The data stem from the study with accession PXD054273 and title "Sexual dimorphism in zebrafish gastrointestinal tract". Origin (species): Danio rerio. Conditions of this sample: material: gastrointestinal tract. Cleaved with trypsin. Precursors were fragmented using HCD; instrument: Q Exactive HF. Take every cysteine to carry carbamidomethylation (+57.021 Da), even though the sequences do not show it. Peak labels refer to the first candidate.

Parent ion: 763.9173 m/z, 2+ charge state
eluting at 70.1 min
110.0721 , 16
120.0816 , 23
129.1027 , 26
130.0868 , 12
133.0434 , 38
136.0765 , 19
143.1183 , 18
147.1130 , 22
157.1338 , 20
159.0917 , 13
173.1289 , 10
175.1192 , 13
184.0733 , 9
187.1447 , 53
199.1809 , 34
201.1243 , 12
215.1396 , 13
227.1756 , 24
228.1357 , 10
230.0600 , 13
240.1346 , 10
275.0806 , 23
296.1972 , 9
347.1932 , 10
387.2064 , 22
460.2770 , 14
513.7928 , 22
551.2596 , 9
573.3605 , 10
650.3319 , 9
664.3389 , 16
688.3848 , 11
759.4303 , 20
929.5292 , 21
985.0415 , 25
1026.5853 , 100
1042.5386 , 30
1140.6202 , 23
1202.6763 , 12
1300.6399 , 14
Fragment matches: [(147.1130, "y1 +K"), (347.1932, "y3 +AE"), (460.2770, "y4 +I"), (573.3605, "y5 +I"), (688.3848, "y6 +D"), (759.4303, "y7 +A"), (929.5292, "y9 +GL"), (1026.5853, "y10 +P"), (513.7928, "y10 2+"), (1140.6202, "y11 +N"), (227.1756, "b2 +LL"), (387.2064, "b3 +C"), (129.1027, "y1-H2O"), (130.0868, "y1-NH3"), (199.1809, "a2"), (275.0806, "int CN"), (133.0434, "imm. C(cam)")]
Candidate: LLCNPGLADIIAEK
Probability: 99%
Elemental formula: C67H115N17O21S | Intensity explained: 53% | Cleavages seen: 10 of 13 | Protein match: Alpha-1,4 glucan phosphorylase (pygb, A4IG19) | Position in protein: 494-507 | Organism: Danio rerio | Neutral mass: 1525.820 Da | Stretches of unproven order: G6-L7, A12-E13